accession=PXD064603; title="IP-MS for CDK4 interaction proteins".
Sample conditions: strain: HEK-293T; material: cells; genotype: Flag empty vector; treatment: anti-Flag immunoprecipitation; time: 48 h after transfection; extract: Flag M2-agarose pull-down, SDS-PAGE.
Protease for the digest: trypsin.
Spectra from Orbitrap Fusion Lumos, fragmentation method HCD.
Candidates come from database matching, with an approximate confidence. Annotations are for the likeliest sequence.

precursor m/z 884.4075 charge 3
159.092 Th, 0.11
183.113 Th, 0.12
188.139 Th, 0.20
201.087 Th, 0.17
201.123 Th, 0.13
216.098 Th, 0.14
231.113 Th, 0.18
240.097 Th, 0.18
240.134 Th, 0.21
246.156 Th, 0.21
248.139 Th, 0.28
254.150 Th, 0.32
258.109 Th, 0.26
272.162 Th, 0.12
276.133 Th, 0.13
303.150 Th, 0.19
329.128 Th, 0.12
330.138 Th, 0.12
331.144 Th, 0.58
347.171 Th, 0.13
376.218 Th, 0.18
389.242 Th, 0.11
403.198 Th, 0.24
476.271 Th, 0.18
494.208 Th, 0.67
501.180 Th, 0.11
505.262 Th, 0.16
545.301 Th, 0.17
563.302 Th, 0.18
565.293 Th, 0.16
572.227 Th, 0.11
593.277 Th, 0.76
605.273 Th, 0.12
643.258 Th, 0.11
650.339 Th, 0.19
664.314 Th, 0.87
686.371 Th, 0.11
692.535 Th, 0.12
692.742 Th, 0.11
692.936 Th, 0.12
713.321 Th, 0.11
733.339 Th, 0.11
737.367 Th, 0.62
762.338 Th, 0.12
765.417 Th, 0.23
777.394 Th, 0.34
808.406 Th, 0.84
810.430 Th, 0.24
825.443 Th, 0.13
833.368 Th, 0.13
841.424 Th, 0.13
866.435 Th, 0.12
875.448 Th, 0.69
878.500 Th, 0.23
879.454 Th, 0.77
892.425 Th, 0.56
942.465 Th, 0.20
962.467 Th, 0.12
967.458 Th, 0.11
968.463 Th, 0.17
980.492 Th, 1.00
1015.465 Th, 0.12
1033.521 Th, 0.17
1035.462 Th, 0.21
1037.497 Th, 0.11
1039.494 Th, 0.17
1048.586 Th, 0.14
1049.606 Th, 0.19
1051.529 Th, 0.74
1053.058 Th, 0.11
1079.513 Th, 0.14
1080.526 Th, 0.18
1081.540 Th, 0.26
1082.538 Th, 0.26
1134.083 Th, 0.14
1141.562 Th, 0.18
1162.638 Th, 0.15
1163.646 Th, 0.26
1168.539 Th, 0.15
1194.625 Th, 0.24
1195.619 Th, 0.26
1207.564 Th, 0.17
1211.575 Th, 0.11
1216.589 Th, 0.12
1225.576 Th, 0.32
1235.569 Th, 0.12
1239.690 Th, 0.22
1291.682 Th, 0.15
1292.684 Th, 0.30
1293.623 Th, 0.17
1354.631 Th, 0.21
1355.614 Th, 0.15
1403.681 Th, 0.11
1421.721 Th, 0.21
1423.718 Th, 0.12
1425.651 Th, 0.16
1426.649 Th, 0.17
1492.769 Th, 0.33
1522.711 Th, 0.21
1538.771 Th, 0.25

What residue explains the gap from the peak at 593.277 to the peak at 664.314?
The separation is 71.037, consistent with alanine (A) at residue mass 71.037.

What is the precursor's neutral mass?
2650.201 Da, calculated as (m/z − 1.00728) × 3.

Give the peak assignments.
389.242 y3+ +LEK | 476.271 y4+ +S | 563.302 y5+ +S | 650.339 y6+ +S | 737.367 y7+ +S | 808.406 y8+ +A | 1079.513 y20++ | 331.144 b2+ +(+57.02)-LC(+57.02) | 494.208 b3+ +Y | 593.277 b4+ +V | 664.314 b5+ +A | 777.394 b6+ +L | 892.425 b7+ +D | 1039.494 b8+ +F | 1168.539 b9+ +E | 1425.651 b11+ +QE | 545.301 y5-H2O+ | 733.339 y14-H2O++ | 303.150 a2+ | 254.150 internal ATV-H2O | 272.162 internal ATV | 1426.649 b11+ isotope

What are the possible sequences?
{"(+57.02)-LC(+57.02)YVALDFEQEM(+15.99)ATVASSSSLEK": 0.90}

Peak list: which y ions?
y3, y4, y5, y6, y7, y8 and y20.

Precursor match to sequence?
The theoretical value, m/z 884.4120, yields a relative error of -5.1 ppm.